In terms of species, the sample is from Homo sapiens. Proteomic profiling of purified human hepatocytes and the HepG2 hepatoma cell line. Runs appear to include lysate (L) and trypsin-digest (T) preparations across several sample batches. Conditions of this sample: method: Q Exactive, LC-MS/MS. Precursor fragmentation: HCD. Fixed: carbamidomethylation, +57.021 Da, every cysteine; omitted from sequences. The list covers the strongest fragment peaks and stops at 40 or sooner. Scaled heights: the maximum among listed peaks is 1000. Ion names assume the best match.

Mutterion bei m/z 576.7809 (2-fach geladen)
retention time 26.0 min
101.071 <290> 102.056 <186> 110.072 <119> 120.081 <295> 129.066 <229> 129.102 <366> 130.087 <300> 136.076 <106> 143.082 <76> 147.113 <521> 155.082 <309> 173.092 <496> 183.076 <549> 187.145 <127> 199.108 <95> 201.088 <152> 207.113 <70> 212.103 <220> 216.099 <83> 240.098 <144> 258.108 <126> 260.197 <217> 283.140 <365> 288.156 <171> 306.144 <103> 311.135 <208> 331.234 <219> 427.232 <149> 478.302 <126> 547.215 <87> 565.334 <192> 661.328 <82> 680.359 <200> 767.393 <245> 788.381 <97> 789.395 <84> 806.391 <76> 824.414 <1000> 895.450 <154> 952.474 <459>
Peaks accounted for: 147.113 y1 +K, 260.197 y2 +L, 331.234 y3 +A, 478.302 y4 +F, 565.334 y5 +S, 680.359 y6 +D, 767.393 y7 +S, 824.414 y8 +G, 895.450 y9 +A, 952.474 y10 +G, 201.088 b2 +EA, 258.108 b3 +G, 129.102 y1-18, 130.087 y1-17, 183.076 b2-18, 240.098 b3-18, 311.135 b4-18, 102.056 a1, 173.092 a2, 101.071 int(AG-28), 129.066 int(AG), 216.099 int(AGS), 306.144 int(SFA), 120.081 F immonium
Possible identities:
1. EAGAGSDSFALK, probability 99%
Mods: none
Molecular formula: C49H77N13O19
Monoisotopic mass: 1151.5459 Da
Matched intensity: 75%
Precursor neutral mass: 1151.547 Da
Order not shown by the fragments: E1-A2